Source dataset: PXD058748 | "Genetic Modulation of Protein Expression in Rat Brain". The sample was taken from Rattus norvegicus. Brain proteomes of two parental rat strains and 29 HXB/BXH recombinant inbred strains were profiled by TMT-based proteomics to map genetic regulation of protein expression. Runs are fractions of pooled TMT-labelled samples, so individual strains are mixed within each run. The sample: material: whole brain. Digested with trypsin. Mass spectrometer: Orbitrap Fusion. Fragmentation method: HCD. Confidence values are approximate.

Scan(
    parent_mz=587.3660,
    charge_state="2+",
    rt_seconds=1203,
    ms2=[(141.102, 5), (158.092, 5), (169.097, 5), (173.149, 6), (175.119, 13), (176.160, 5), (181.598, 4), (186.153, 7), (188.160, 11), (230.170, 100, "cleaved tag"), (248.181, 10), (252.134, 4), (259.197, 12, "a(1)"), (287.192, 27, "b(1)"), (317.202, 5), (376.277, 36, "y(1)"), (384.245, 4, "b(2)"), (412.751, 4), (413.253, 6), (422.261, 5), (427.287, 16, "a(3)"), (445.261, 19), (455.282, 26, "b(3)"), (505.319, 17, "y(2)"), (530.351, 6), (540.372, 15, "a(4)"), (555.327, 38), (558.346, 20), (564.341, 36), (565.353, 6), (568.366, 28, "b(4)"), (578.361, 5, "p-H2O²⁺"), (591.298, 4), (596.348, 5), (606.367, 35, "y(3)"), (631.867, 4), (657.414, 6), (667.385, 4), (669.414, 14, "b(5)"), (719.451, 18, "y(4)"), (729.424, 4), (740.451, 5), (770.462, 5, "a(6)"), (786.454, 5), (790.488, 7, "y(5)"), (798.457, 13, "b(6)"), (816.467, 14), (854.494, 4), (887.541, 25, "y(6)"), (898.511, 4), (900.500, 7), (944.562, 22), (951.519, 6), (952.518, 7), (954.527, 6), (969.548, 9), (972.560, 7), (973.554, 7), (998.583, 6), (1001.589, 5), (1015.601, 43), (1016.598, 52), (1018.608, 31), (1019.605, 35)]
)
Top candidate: [TMT6plex]-GPALTEK[TMT6plex]
Confidence: near certain, 99%
Error: +0.3 ppm; Explained intensity: 44%; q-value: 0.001